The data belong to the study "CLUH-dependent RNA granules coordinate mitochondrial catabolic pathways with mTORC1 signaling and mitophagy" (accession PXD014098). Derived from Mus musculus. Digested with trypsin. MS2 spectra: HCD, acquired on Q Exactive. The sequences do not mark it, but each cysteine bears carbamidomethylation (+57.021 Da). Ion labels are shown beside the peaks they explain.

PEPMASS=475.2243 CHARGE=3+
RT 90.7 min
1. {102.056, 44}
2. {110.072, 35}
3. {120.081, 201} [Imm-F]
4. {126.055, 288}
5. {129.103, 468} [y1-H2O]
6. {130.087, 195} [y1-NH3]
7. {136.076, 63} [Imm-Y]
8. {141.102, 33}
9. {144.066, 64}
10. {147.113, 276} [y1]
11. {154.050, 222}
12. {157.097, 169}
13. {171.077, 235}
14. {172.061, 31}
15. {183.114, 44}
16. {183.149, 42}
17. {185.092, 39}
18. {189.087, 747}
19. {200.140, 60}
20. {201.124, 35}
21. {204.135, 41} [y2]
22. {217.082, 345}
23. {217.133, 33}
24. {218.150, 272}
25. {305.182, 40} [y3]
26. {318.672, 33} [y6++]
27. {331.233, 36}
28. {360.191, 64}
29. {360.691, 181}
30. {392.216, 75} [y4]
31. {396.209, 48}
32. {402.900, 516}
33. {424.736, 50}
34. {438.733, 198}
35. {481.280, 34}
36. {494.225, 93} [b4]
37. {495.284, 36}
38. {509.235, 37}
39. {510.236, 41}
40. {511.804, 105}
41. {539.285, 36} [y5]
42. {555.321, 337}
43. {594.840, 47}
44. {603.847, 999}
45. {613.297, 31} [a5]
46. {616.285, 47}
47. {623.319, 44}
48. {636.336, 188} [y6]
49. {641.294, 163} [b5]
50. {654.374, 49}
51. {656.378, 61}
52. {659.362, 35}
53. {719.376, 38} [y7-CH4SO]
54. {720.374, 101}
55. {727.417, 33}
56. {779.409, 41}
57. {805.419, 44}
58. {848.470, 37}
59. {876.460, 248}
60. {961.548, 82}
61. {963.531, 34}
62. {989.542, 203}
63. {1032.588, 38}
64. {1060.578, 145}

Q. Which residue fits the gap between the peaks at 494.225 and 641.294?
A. Here the gap is 147.069, a match for phenylalanine (F) with its residue mass of 147.068.

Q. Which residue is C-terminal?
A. Lysine, written K.

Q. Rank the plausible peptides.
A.
1. KSDYFM(+15.99)PFSTGK: 99%

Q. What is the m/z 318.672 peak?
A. At m/z 318.672: y6++, corresponding to the last 6 residues (PFSTGK), charge 2+.

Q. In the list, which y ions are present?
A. y1, y2, y3, y4, y5 and y6.